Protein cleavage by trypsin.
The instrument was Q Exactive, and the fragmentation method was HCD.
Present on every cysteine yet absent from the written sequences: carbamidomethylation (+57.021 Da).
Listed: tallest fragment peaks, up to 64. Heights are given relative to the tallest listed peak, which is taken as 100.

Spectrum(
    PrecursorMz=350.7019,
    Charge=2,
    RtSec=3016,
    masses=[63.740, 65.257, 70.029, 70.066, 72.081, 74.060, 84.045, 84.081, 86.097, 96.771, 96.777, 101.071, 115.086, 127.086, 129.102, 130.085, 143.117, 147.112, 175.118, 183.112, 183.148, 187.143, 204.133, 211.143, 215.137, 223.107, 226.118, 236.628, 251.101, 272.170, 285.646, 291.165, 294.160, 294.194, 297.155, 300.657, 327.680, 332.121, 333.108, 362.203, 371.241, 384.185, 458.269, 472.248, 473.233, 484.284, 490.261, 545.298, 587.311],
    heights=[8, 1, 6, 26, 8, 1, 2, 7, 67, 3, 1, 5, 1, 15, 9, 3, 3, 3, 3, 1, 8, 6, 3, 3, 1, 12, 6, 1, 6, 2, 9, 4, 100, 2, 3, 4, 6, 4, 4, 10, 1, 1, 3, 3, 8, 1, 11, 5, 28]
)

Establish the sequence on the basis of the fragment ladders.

Charge 2+ and m/z 350.7019 put the neutral mass of the precursor at 699.389 Da.

Beginning at water plus a proton (19.018), read the y ions from the C-terminus:
y1 147.112: +128.094 = K
y2 204.133: +57.021 = G
y3 291.165: +87.032 = S
y4 362.203: +71.038 = A
y5 490.261: +128.058 = Q
y6 587.311: +97.050 = P
The gap from the last y ion to the whole peptide (MH+) is 113.09, which corresponds to L/I

The match is LPQASGK (calculated mass 699.392 Da). These steps cannot tell L from I.

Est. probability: 99%
Interpreted peaks: imm P 70.07; imm Q-NH3 84.05; imm K-NH3 84.08; imm L/I 86.10; imm Q 101.07; y1-H2O 129.10; y1-NH3 130.09; y1 147.11; a2 183.15; y2 204.13; b2 211.14; internal PQ 226.12; y5-H2O(2+) 236.63; y6-NH3(2+) 285.65; y3 291.17; y6(2+) 294.16; internal PQA 297.16; y4 362.20; internal PQAS 384.19; y5-H2O 472.25; y5-NH3 473.23; y5 490.26; y6 587.31